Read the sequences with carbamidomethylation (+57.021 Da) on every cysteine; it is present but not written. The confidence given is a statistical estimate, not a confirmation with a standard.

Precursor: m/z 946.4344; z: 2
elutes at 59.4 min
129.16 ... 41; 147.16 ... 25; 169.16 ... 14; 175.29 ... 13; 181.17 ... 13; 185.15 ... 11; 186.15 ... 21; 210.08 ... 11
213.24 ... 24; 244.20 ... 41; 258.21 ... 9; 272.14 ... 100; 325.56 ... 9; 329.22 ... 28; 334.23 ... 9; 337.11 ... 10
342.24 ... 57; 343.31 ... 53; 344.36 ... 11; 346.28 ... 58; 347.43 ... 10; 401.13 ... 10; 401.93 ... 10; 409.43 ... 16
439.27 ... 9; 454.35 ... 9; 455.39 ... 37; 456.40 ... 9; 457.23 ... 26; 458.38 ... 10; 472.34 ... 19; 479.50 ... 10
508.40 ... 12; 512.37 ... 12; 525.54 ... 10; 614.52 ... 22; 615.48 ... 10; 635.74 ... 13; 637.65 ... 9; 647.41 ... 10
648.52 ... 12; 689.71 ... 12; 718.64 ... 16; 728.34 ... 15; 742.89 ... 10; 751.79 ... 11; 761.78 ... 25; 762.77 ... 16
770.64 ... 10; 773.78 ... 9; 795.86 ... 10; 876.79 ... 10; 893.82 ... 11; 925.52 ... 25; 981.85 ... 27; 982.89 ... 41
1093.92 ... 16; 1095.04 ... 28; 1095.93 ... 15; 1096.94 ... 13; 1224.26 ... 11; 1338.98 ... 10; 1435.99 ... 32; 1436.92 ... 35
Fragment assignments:
ion	m/z
y1-H2O	129.16
y1	147.16
a2	244.20
b2	272.14
b3	329.22
b4-H2O	439.27
y4-NH3	455.39
y4-NH3 isotope	456.40
b4	457.23
b4 isotope	458.38
y4	472.34
y6	614.52
y6 isotope	615.48
y13++	718.64
y7	761.78
y9	981.85
y12	1338.98
y13	1435.99
y13 isotope	1436.92
Sequence: [Gln->pyro-Glu]-QCGQPDELGYFAAEPVK
ID confidence: 0.99
PTMs: cyclisation to pyroglutamate on the N-terminus; Elemental formula: C84H122N20O28S; Monoisotopic mass: 1890.8458 Da; Precursor error: +4.5 ppm; Intensity explained: 42%; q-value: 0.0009; Precursor neutral mass: 1890.854 Da

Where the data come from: The sample comes from Sus scrofa domesticus. Sample conditions: strain: Yorkshire; material: seminal plasma extracellular vesicles; extract: ultracentrifugation-isolated vesicles, urea lysis, FASP trypsin digest. Protein digestion was performed with trypsin. Mass spectrometer: Orbitrap Fusion. Fragmentation method: HCD. Fragments were measured at unit resolution, so match them within 0.5 m/z.